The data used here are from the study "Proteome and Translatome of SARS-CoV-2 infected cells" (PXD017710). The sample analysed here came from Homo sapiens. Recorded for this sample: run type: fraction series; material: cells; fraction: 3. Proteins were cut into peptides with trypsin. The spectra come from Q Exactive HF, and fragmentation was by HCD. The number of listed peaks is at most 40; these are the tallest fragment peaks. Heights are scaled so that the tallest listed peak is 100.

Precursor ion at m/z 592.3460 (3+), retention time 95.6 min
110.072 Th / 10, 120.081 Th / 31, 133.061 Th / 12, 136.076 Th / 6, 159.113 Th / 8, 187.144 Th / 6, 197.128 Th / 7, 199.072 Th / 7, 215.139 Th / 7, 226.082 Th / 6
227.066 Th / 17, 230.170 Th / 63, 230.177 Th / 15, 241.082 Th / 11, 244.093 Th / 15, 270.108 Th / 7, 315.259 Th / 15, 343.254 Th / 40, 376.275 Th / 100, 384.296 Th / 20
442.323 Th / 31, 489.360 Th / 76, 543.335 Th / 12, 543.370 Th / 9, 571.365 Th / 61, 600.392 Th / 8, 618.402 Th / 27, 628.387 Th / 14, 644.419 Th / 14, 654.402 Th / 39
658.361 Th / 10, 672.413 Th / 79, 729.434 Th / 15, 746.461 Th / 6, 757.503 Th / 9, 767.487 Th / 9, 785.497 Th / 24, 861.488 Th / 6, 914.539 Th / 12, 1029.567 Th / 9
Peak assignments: [(187.144, "internal TL-CO"), (197.128, "internal TL-H2O"), (215.139, "internal TL"), (230.170, "intact tag"), (244.093, "internal DQ"), (315.259, "a1"), (343.254, "b1"), (376.275, "y1"), (442.323, "b2"), (489.360, "y2"), (543.370, "a3"), (571.365, "b3"), (600.392, "y3-H2O"), (618.402, "y3"), (644.419, "a4"), (654.402, "b4-H2O"), (672.413, "b4"), (729.434, "y4-NH3"), (746.461, "y4"), (757.503, "a5"), (767.487, "b5-H2O"), (785.497, "b5"), (861.488, "y5"), (914.539, "b6"), (1029.567, "b7")]
Candidate: (+229.16)-LVETLEDQELK(+229.16)
Confidence: 0.99
Other possibilities: none
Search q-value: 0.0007; Measured neutral mass: 1774.016 Da